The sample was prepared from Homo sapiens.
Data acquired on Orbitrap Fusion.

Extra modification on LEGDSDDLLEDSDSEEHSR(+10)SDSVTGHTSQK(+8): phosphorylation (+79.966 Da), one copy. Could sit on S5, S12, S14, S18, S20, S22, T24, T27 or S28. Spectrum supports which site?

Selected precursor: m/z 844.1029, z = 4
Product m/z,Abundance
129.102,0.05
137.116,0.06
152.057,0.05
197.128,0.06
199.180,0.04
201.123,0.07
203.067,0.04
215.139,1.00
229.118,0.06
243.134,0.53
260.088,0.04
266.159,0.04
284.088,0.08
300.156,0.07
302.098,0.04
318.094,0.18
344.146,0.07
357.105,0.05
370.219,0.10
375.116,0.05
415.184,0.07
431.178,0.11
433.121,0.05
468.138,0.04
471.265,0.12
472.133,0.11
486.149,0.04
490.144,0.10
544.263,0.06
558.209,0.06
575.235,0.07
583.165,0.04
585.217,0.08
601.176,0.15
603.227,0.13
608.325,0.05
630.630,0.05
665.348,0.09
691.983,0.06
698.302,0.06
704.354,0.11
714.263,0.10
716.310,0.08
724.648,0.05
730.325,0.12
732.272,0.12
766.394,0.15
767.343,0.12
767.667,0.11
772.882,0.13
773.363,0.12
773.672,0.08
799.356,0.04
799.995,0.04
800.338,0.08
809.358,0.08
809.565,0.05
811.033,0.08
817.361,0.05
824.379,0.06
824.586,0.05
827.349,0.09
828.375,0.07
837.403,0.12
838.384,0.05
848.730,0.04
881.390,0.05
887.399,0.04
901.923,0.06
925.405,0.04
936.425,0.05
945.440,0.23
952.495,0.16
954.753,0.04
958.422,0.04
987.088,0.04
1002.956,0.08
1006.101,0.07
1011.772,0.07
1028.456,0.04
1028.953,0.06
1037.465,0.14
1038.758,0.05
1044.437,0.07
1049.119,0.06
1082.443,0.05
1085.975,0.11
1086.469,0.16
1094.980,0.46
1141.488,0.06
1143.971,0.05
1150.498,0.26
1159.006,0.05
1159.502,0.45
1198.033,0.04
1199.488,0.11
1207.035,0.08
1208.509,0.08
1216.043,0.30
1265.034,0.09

The observation of y17+++ at 630.630, y17++ at 945.440 and y18++ at 1002.956 is consistent with S12 and inconsistent with S14. y14++ at 772.882, y15++ at 837.403 and y17++ at 945.440 can be explained by S12 but not by S18. It is S12, and not S5, that fits b7 at 732.272, y19++ at 1086.469 and y22++ at 1265.034. The modification is located at S12, i.e. LEGDSDDLLEDS(ph)DSEEHSR(+10)SDSVTGHTSQK(+8).

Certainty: 0.90
Next best: LEGDSDDLLEDSDS(ph)EEHSR(+10)SDSVTGHTSQK(+8), 0.10
Annotation (top candidate):
137.116: y1-H2O
201.123: int(VT)
203.067: int(DS)
215.139: a2
229.118: int(DL)
243.134: b2
260.088: int(GDS)
266.159: y2-NH3
284.088: int(EGD-H2O)
300.156: b3
302.098: int(EGD)
318.094: int(DSD)
344.146: int(DDL)
370.219: y3
375.116: int(GDSD)
415.184: b4
431.178: int(SDDL)
433.121: int(DSDD)
471.265: y4
608.325: y5
630.630: y17+++
665.348: y6
704.354: y13++
714.263: b7-H2O
724.648: y19+++
732.272: b7
766.394: y7
772.882: y14++
827.349: b8-H2O
837.403: y15++
881.390: y23+++
901.923: y16++
936.425: y17-H2O++
945.440: y17++
952.495: y9
987.088: y26+++
1002.956: y18++
1037.465: y19-H3PO4++
1044.437: y28+++
1086.469: y19++
1094.980: y20-H3PO4++
1143.971: y20++
1159.502: y21-H3PO4++
1199.488: y21-H2O++
1208.509: y21++
1216.043: y22-H3PO4++
1265.034: y22++